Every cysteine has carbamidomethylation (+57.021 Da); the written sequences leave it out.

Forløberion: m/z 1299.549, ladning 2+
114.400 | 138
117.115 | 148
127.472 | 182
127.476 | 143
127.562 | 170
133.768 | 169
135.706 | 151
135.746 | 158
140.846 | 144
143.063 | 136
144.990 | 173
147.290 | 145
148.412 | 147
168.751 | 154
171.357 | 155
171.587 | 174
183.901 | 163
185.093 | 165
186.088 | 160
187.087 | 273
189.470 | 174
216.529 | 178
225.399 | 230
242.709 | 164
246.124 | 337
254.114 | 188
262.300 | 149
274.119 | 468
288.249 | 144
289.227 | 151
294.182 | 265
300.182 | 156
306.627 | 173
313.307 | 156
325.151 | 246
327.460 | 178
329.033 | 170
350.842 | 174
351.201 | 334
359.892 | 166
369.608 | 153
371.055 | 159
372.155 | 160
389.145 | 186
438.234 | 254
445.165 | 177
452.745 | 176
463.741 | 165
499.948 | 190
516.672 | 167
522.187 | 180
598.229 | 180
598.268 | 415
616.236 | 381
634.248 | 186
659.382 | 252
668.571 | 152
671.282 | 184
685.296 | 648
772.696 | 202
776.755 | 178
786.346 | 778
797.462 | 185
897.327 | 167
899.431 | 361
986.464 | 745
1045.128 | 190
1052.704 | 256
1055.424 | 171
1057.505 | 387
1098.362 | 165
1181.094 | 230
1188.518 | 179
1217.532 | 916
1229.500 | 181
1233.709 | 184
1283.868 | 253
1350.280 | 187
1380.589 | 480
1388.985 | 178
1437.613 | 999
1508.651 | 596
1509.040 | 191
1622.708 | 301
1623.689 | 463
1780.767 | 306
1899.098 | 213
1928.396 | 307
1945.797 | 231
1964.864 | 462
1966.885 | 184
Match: SWDTGSPSSANAGYCASLTSCSGFK, 0.99
Calculated mass: 2597.0799 Da
Bonds covered: 18 of 24
Protein match: Lithostathine-1-beta (REG1B, P48304)
Residues: 123-147
Protein's organism: Homo sapiens
Observed mass: 2597.083 Da
Order not shown by the fragments: S1-W2, T4-S6, P7-S8, S9-A10, F24-K25
Marked peaks: 294.182 y_2 | 351.201 y_3 | 438.234 y_4 | 598.268 y_5 | 685.296 y_6 | 786.346 y_7 | 899.431 y_8 | 986.464 y_9 | 1057.505 y_10 | 1217.532 y_11 | 1380.589 y_12 | 1437.613 y_13 | 1508.651 y_14 | 1622.708 y_15 | 1780.767 y_17 | 1964.864 y_19 | 274.119 b_2 | 389.145 b_3 | 634.248 b_6 | 616.236 b_6-H2O | 246.124 a_2 | 185.093 internal-SP | 186.088 internal-AN

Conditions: Source species: Homo sapiens. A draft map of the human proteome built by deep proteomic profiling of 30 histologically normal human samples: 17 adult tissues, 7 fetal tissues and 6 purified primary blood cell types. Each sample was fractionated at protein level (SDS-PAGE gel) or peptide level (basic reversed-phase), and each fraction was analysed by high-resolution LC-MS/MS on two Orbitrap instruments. Experimental condition: clinical group: histologically normal; time: adult; material: pancreas; extract: basic reversed-phase peptide fractionation; method: basic reversed-phase fractionation, LTQ Orbitrap Elite; fraction: 09. Cleaved with trypsin. Fragmented using HCD.